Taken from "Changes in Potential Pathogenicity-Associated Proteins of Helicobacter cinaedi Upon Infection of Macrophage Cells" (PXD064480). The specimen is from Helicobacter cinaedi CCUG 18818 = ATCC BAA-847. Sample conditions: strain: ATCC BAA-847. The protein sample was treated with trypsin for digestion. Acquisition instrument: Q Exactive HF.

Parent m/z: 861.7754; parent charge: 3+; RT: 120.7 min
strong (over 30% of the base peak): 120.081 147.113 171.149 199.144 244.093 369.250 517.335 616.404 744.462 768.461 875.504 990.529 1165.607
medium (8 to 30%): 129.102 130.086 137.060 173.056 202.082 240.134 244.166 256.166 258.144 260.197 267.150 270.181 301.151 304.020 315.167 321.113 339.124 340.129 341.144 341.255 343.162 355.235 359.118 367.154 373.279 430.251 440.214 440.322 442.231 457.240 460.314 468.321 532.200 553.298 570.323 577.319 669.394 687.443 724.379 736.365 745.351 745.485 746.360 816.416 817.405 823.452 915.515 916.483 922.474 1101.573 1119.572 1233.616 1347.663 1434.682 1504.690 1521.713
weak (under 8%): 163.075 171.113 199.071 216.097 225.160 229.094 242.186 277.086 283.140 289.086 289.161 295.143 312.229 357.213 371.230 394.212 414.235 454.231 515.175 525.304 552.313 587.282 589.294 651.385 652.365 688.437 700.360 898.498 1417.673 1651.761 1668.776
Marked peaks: 120.081 imm. F, 129.102 y1-18, 130.086 y1-17, 147.113 y1, 171.113 internal IG, 171.149 a2, 199.144 b2, 202.082 internal SN, 216.097 internal NE-28, 229.094 internal NN, 240.134 internal GSL-18, 242.186 y2-18, 244.093 internal NE, 258.144 internal GSL, 260.197 y2, 267.150 internal FF-28, 270.181 internal VIG, 283.140 internal VSN-18, 295.143 internal FF, 301.151 internal VSN, 312.229 b3, 315.167 internal AVGS, 341.255 a4, 357.213 internal IGVS, 359.118 internal NED, 369.250 b4, 371.230 internal GSLI, 373.279 y3, 394.212 internal VFF, 440.322 a5, 460.314 y4, 468.321 b5, 517.335 y5, 616.404 y6, 651.385 b7-18, 652.365 b7-17, 669.394 b7, 687.443 y7, 744.462 y8, 768.461 b8, 875.504 y9, 898.498 b9-17, 990.529 y10, 1119.572 y11, 1233.616 y12, 1347.663 y13, 1417.673 y14-17, 1434.682 y14, 1504.690 y15-17, 1521.713 y15, 1651.761 y16-17, 1668.776 y16
ID: VVIGVSNVFFSSNNEDMGAVGSLIK
Reliability: 99%
Monoisotopic mass: 2582.3050 Da | Intensity explained: 67% | Neutral mass: 2582.304 Da | Stretches of unproven order: S6-N7